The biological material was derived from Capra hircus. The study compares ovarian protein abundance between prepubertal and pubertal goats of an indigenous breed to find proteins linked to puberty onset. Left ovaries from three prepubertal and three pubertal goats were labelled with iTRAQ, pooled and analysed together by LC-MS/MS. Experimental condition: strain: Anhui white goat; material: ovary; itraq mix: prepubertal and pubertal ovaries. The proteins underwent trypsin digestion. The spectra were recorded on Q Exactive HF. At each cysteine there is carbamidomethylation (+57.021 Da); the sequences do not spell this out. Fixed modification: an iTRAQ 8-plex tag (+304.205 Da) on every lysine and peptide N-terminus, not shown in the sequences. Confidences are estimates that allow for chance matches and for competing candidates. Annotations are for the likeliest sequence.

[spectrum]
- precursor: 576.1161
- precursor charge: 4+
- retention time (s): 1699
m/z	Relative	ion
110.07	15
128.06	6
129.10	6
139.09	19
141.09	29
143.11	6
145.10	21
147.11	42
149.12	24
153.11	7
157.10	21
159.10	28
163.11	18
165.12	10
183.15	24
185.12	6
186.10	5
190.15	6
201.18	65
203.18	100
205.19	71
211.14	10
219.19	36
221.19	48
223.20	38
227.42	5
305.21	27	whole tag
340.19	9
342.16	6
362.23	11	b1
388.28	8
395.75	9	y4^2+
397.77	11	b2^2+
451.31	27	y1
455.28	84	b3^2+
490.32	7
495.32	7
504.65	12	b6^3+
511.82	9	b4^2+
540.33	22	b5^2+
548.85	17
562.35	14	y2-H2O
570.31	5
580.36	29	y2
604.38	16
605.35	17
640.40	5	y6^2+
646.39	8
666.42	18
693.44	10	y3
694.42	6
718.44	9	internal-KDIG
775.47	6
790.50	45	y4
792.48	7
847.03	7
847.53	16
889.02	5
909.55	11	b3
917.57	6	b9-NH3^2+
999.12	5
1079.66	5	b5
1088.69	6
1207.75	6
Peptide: GKDIGKPIEK (0.99)
Precursor error: -6.5 ppm
Explained intensity: 29%
Measured neutral mass: 2300.435 Da
Order not shown by the fragments: none